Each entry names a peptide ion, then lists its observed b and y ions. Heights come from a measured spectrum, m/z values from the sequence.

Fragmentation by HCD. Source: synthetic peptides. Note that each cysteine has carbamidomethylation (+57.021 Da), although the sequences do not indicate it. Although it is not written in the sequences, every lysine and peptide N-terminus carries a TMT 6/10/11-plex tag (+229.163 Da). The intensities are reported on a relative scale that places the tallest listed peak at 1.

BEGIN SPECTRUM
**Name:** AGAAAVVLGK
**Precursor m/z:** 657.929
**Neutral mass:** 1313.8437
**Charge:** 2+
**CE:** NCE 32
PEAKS
301.207/0.40 b1
358.229/0.19 b2
376.276/0.25 y1
429.266/0.49 b3
433.297/0.81 y2
500.303/0.56 b4
546.381/0.79 y3
571.340/0.82 b5
645.450/0.82 y4
670.409/1.00 b6
744.518/0.46 y5
769.477/0.84 b7
815.555/0.42 y6
882.561/0.53 b8
886.592/0.38 y7
939.582/0.14 b9
957.629/0.19 y8
1014.651/0.43 y9
END SPECTRUM

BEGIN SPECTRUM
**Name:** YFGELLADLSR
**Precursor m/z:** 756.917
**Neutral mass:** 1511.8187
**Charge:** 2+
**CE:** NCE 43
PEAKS
175.119/0.52 y1
262.151/0.10 y2
375.235/1.00 y3
393.234/0.41 b1
394.237/0.04 y7(2+)
490.262/0.08 y4
540.302/0.13 b2
561.299/0.06 y5
597.323/0.11 b3
674.383/0.06 y6
726.366/0.56 b4
787.467/0.10 y7
839.450/0.35 b5
916.510/0.02 y8
952.534/0.09 b6
973.531/0.09 y9
1023.571/0.03 b7
1120.600/0.12 y10
1138.598/0.14 b8
END SPECTRUM

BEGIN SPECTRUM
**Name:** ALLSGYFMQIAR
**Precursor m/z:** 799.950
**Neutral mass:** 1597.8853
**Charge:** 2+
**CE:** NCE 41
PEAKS
175.119/0.59 y1
246.156/0.11 y2
301.207/1.00 b1
359.240/0.08 y3
414.291/0.76 b2
487.299/0.08 y4
527.375/0.32 b3
614.407/0.16 b4
618.339/0.08 y5
671.429/0.49 b5
765.408/0.08 y6
834.492/0.68 b6
928.471/0.05 y7
981.561/0.43 b7
985.492/0.11 y8
1072.524/0.27 y9
1112.601/0.16 b8
1185.609/0.22 y10
1240.660/0.08 b9
1298.693/0.16 y11
1424.781/0.08 b11
END SPECTRUM

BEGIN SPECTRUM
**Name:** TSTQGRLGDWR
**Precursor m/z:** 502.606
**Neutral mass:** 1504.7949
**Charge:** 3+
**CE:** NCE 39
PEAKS
175.119/0.12 y1
331.218/0.03 b1
361.198/1.00 y2
418.250/0.04 b2
430.743/0.06 b6(2+)
515.796/0.02 b8(2+)
519.298/0.04 b3
533.247/0.04 y4
573.309/0.62 b9(2+)
646.331/0.03 y5
647.356/0.02 b4
666.349/0.01 b10(2+)
704.378/0.01 b5
END SPECTRUM

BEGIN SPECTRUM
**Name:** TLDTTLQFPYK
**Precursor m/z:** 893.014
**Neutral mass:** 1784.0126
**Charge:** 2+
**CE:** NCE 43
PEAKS
331.218/0.46 b1
376.276/0.74 y1
444.302/0.22 b2
539.339/0.18 y2
559.329/1.00 b3
636.392/0.95 y3
660.377/0.40 b4
761.424/0.51 b5
783.460/0.26 y4
874.508/0.27 b6
911.519/0.07 y5
1002.567/0.30 b7
1024.603/0.05 y6
END SPECTRUM

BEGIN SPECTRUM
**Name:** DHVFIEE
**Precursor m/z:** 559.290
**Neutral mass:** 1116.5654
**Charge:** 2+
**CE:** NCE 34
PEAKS
148.060/0.11 y1
277.103/0.07 y2
345.197/0.19 b1
364.700/0.73 b4(2+)
390.187/0.04 y3
421.242/0.09 b5(2+)
482.256/1.00 b2
485.763/0.06 b6(2+)
581.324/0.88 b3
728.393/0.50 b4
841.477/0.06 b5
970.520/0.01 b6
END SPECTRUM

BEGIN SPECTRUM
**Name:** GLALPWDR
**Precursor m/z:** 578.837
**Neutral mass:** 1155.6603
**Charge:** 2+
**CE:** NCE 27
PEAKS
175.119/1.00 y1
287.192/0.07 b1
290.146/0.05 y2
400.276/0.09 b2
471.313/0.12 b3
573.278/0.19 y4
584.397/0.73 b4
686.362/0.05 y5
757.399/0.08 y6
867.529/0.10 b6
870.483/0.05 y7
982.556/0.62 b7
END SPECTRUM

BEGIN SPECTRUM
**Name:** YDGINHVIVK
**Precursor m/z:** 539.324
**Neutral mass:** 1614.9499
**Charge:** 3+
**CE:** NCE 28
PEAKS
376.276/0.22 y1
412.781/0.07 y5(2+)
465.238/0.93 b6(2+)
469.803/0.01 y6(2+)
475.344/0.47 y2
508.260/0.07 b2
514.772/0.46 b7(2+)
554.856/0.03 y8(2+)
565.282/0.05 b3
571.314/0.12 b8(2+)
588.428/1.00 y3
620.848/0.02 b9(2+)
678.366/0.08 b4
687.497/0.17 y4
792.409/0.34 b5
929.468/0.03 b6
END SPECTRUM

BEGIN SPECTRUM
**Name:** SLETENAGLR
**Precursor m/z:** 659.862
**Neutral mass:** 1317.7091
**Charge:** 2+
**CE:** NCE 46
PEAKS
175.119/1.00 y1
288.203/0.08 y2
317.202/0.62 b1
345.224/0.12 y3
416.262/0.17 y4
430.286/0.35 b2
530.305/0.27 y5
559.329/0.63 b3
659.347/0.06 y6
660.377/0.33 b4
760.395/0.16 y7
789.419/0.32 b5
889.437/0.05 y8
903.462/0.18 b6
974.499/0.04 b7
1002.521/0.04 y9
1031.521/0.04 b8
END SPECTRUM

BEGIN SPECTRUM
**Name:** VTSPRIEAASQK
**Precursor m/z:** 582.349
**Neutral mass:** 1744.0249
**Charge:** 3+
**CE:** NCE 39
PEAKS
329.239/0.58 b1
376.276/0.67 y1
385.740/0.25 b5(2+)
430.286/0.45 b2
504.334/0.24 y2
506.803/0.19 b7(2+)
517.318/1.00 b3
542.322/0.06 b8(2+)
577.840/0.05 b9(2+)
591.366/0.57 y3
614.371/0.05 b4
614.864/0.08 y9(2+)
621.356/0.08 b10(2+)
658.380/0.06 y10(2+)
662.403/0.39 y4
685.385/0.08 b11(2+)
708.904/0.18 y11(2+)
733.441/0.37 y5
770.472/0.04 b5
862.483/0.24 y6
975.567/0.15 y7
1012.599/0.07 b7
1083.636/0.03 b8
1154.673/0.03 b9
1241.705/0.05 b10
1369.764/0.05 b11
END SPECTRUM

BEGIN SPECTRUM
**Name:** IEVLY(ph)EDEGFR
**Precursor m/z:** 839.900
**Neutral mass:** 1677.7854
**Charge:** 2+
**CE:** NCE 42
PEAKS
175.119/0.77 y1
322.187/0.09 y2
343.254/0.52 b1
379.209/0.63 y3
472.297/0.93 b2
508.251/1.00 y4
571.365/0.60 b3
623.278/0.18 y5
684.449/0.42 b4
752.321/0.05 y6
927.479/0.10 b5
995.351/0.04 y7
1056.522/0.05 b6
1108.435/0.07 y8
1171.549/0.11 b7
1207.503/0.05 y9
END SPECTRUM

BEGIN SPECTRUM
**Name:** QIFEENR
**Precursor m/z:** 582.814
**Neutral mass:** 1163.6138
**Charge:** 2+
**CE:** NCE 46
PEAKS
175.119/0.61 y1
289.162/0.45 y2
358.229/1.00 b1
418.204/0.14 y3
471.313/0.53 b2
547.247/0.05 y4
618.381/0.24 b3
694.315/0.09 y5
747.424/0.15 b4
807.400/0.08 y6
876.466/0.03 b5
END SPECTRUM

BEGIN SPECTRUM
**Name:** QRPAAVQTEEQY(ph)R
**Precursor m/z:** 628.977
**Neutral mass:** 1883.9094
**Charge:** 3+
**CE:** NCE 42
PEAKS
175.119/0.95 y1
257.669/0.29 b2(2+)
306.195/0.04 b3(2+)
341.714/0.27 b4(2+)
358.229/0.28 b1
377.232/0.58 b5(2+)
418.149/0.27 y2
426.766/0.50 b6(2+)
453.174/0.03 y6(2+)
490.796/1.00 b7(2+)
514.330/0.15 b2
541.319/0.41 b8(2+)
546.207/0.49 y3
605.841/0.77 b9(2+)
670.362/0.53 b10(2+)
675.250/0.26 y4
682.420/0.07 b4
734.391/0.24 b11(2+)
753.457/0.23 b5
764.351/0.04 y12(2+)
804.292/0.23 y5
852.525/0.17 b6
855.906/0.13 b12(2+)
905.340/0.55 y6
980.584/0.09 b7
1033.399/0.03 y7
1132.467/0.08 y8
1203.504/0.04 y9
1210.674/0.03 b9
1339.717/0.03 b10
1371.594/0.11 y11
END SPECTRUM

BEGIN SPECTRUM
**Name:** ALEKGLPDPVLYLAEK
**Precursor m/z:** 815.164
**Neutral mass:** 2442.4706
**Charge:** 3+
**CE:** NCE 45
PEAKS
301.207/0.32 b1
376.276/0.49 y1
414.291/0.20 b2
450.800/0.14 b4(2+)
479.310/0.45 b5(2+)
505.318/0.30 y2
535.852/0.50 b6(2+)
543.334/0.26 b3
576.355/0.49 y3
584.379/0.04 b7(2+)
641.892/1.00 b8(2+)
689.440/0.28 y4
739.953/0.10 b10(2+)
796.495/0.02 b11(2+)
852.503/0.23 y5
900.592/0.09 b4
957.613/0.18 b5
965.587/0.12 y6
1064.655/0.02 y7
1070.697/0.10 b6
1161.708/0.09 y8
1282.777/0.07 b8
1373.788/0.01 y10
END SPECTRUM